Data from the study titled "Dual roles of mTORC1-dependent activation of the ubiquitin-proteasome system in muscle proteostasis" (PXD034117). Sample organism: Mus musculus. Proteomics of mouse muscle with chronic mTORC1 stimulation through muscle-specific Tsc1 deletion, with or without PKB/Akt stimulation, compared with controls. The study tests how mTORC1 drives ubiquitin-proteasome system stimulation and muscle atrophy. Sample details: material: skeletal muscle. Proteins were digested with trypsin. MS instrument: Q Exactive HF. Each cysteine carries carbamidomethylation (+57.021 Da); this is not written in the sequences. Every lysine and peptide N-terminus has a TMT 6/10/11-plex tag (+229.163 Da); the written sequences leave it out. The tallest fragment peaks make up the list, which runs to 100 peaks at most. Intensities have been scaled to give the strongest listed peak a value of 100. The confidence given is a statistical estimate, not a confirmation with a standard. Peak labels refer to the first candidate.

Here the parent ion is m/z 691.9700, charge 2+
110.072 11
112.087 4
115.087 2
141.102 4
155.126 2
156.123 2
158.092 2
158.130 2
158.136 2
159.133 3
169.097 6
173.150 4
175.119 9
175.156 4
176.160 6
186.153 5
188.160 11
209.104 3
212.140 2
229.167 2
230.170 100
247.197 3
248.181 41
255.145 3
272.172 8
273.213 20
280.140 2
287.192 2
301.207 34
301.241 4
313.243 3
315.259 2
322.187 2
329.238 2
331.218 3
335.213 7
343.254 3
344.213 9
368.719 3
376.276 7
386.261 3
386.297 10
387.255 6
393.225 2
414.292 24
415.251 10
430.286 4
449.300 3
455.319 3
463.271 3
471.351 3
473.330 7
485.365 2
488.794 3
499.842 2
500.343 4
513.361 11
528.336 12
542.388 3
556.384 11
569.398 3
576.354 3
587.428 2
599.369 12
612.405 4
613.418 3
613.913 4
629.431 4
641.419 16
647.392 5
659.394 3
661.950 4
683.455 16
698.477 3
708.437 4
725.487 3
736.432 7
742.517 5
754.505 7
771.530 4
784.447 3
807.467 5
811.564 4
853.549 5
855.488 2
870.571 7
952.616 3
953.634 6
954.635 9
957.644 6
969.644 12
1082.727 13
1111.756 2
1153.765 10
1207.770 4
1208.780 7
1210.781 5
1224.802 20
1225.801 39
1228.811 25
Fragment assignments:
immonium R-NH3: 112.087
y1-NH3: 158.092
y1: 175.119
intact tag: 230.170
y2-NH3: 255.145
y2: 272.172
a1: 273.213
b1: 301.207
a2: 386.297
b2: 414.292
a3: 485.365
b3: 513.361
b6(2+): 556.384
y3-NH3: 612.405
y3: 629.431
b4: 641.419
precursor-NH3(2+): 683.455
internal-VQLK: 698.477
y4-NH3: 725.487
y4: 742.517
b5: 754.505
y5-NH3: 853.549
y5: 870.571
y6-NH3: 952.616
y6: 969.644
y7: 1082.727
b6: 1111.756
Call: AIVQLKPR
Est. probability: 99%
Other candidates: none
Chemical formula: C58[13C]8H117N15[15N]2O14
Calculated monoisotopic mass: 1381.9175 Da
Bonds covered: 7 of 7
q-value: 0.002
Source protein: Plectin (Plec, Q9QXS1)
Protein positions: 935-942
Measured neutral mass: 1381.925 Da
Residues the ladder does not order: none